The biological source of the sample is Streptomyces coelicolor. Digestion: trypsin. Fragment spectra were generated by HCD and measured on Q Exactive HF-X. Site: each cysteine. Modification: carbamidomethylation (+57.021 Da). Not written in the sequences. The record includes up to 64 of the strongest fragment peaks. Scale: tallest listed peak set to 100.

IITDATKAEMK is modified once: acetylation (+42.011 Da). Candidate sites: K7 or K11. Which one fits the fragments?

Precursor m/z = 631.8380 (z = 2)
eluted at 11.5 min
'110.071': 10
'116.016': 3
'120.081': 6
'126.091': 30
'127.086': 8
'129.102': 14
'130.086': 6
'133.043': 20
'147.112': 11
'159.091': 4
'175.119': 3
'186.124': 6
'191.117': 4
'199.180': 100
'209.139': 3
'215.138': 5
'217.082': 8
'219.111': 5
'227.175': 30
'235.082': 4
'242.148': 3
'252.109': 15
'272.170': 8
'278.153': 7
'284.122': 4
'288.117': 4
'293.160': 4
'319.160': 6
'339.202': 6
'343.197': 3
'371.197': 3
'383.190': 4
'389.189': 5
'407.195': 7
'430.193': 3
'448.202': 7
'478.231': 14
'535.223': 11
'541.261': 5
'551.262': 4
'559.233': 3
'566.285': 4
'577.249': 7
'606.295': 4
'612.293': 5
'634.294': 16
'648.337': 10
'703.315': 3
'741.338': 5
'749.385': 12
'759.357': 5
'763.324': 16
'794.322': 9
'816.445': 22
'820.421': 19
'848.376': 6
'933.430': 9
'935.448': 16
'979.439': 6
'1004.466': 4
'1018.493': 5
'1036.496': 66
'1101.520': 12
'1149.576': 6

So it is K7: IITDATK[Acetyl]AEMK. The fragment evidence, y1 at 147.112, y2 at 278.153 and y4 at 478.231, agrees with K7 but not with K11.

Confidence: almost certain
Peak annotations:
- 126.09: imm K(ac)-NH3
- 129.10: y1-H2O
- 130.09: y1-NH3
- 147.11: y1
- 199.18: a2
- 215.14: IT internal
- 217.08: TD internal
- 227.18: b2
- 242.15: K[Acetyl]A internal
- 278.15: y2
- 288.12: TDA internal
- 343.20: ATK[Acetyl] internal
- 389.19: y3-H2O
- 407.20: y3
- 478.23: y4
- 566.29: y10-H2O++
- 648.34: y5
- 749.39: y6
- 820.42: y7
- 935.45: y8
- 1018.49: y9-H2O
- 1036.50: y9
- 1149.58: y10